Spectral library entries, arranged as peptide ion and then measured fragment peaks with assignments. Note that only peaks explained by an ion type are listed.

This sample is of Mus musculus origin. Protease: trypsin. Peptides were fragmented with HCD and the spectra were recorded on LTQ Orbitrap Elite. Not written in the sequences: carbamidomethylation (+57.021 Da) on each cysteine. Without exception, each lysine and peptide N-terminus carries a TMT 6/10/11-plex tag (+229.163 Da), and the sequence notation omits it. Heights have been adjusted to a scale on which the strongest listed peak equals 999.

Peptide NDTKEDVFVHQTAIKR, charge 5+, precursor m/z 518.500
101.071 [114] "immonium Q"
102.055 [67] "immonium E"
110.071 [999] "immonium H"
120.081 [256] "immonium F"
175.120 [33] "y1"
212.103 [56] "int. QT-H2O"
230.114 [42] "int. QT"
230.171 [527] "cleaved tag"
237.135 [56] "int. VH"
266.126 [158] "int. HQ"
344.214 [80] "b1"
349.162 [58] "int. HQT-H2O"
365.193 [31] "int. VHQ"
367.172 [38] "int. HQT"
384.203 [45] "int. FVH"
459.239 [92] "b2"
523.799 [68] "b5++"
548.633 [84] "b10+++"
581.312 [722] "b6++"
591.318 [128] "b11+++"
625.003 [68] "b12+++"
630.847 [392] "b7++"
648.681 [38] "b13+++"
704.381 [758] "b8++"
753.915 [661] "b9++"
822.447 [76] "b10++"
Match confidence: very high

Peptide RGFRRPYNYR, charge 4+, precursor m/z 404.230
112.087 [440] "immonium R-NH3"
120.081 [268] "immonium F"
136.076 [854] "immonium Y"
158.093 [188] "y1-NH3"
175.119 [709] "y1"
193.640 [80] "b1++"
230.171 [409] "cleaved tag"
321.156 [129] "y2-NH3"
338.183 [371] "y2"
373.736 [160] "b4++"
375.166 [108] "int. PYN"
399.974 [999] "prec-NH3++++"
400.224 [805] "prec-NH3++++ iso1"
426.268 [99] "b2-NH3"
435.200 [193] "y3-NH3"
452.226 [505] "y3"
504.264 [85] "y7-NH3++"
573.335 [97] "b3-NH3"
606.308 [216] "y9-NH3++"
615.289 [321] "y4"
712.341 [480] "y5"
Match confidence: very high

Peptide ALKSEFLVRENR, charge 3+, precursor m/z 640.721
112.087 [175] "immonium R-NH3"
120.081 [97] "immonium F"
158.093 [70] "y1-NH3"
175.119 [335] "y1"
230.171 [999] "cleaved tag"
272.136 [97] "y2-NH3"
273.213 [141] "a1"
289.162 [242] "y2"
301.208 [244] "b1"
414.291 [113] "b2"
418.205 [111] "y3"
467.269 [85] "y7++"
494.316 [140] "b5++"
557.283 [57] "y4-NH3"
567.850 [175] "b6++"
624.392 [154] "b7++"
634.716 [67] "prec-H2O+++"
635.045 [510] "prec-NH3+++"
673.924 [76] "b8++"
Match confidence: very high

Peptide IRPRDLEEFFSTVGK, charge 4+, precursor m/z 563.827
102.055 [47] "immonium E"
120.081 [921] "immonium F"
173.129 [81] "int. TV-CO"
201.123 [38] "int. TV"
230.171 [255] "cleaved tag"
289.851 [31] "b5+++"
343.254 [40] "b1"
370.560 [53] "b7+++"
376.278 [111] "y1"
376.759 [26] "b4++"
413.574 [142] "b8+++"
425.760 [33] "b5-NH3++"
433.298 [999] "y2"
462.597 [33] "b9+++"
532.366 [278] "y3"
546.825 [52] "b7-NH3++"
555.337 [115] "b7++"
611.346 [120] "b8-NH3++"
619.857 [390] "b8++"
633.414 [107] "y4"
684.881 [53] "b9-NH3++"
693.392 [159] "b9++"
720.447 [85] "y5"
758.407 [34] "b10-NH3++"
766.927 [63] "b10++"
801.441 [72] "b11-H2O++"
851.962 [46] "b12-H2O++"
Match confidence: very high

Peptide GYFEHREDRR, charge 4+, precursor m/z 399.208
102.055 [149] "immonium E"
110.071 [430] "immonium H"
112.087 [175] "immonium R-NH3"
120.081 [999] "immonium F"
136.076 [800] "immonium Y"
157.109 [51] "y1-H2O"
158.093 [44] "y1-NH3"
166.114 [165] "y2++"
175.119 [523] "y1"
215.114 [35] "y3-NH3++"
223.627 [170] "y3++"
230.171 [202] "cleaved tag"
249.099 [58] "int. EH-H2O"
259.197 [119] "a1"
267.109 [41] "int. EH"
287.192 [526] "b1"
290.155 [132] "y6+++"
314.194 [116] "y2-NH3"
331.221 [89] "y2"
357.686 [55] "y5-NH3++"
382.191 [32] "y8+++"
394.952 [31] "prec-NH3++++"
422.261 [406] "a2"
425.724 [39] "y6-H2O++"
426.216 [163] "y6-NH3++"
429.220 [36] "y3-NH3"
434.730 [41] "y6++"
450.256 [521] "b2"
490.738 [107] "y7-NH3++"
538.239 [55] "int. HRED"
558.264 [69] "y4-NH3"
564.272 [116] "y8-NH3++"
569.330 [91] "a3"
572.782 [39] "y8++"
597.325 [115] "b3"
698.368 [58] "a4"
726.368 [90] "b4"
Match confidence: very high

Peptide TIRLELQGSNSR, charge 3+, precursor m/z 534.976
101.071 [206] "immonium Q"
102.055 [252] "immonium E"
112.087 [366] "immonium R-NH3"
158.093 [258] "y1-NH3"
175.119 [538] "y1"
202.083 [70] "int. SN"
230.171 [999] "cleaved tag"
245.125 [167] "y2-NH3"
262.152 [103] "y2"
300.706 [176] "b3++"
331.219 [199] "b1"
359.169 [102] "y3-NH3"
421.769 [234] "b5++"
444.305 [229] "b2"
463.228 [110] "y4"
478.314 [111] "b6++"
520.248 [532] "y5"
570.851 [145] "b8++"
583.377 [513] "b3-NH3"
614.367 [125] "b9++"
631.281 [245] "y6-NH3"
648.307 [377] "y6"
671.389 [135] "b10++"
696.463 [229] "b4-NH3"
761.392 [330] "y7"
825.504 [251] "b5-NH3"
890.432 [193] "y8"
1003.516 [205] "y9"
1142.594 [82] "y10-NH3"
Match confidence: very high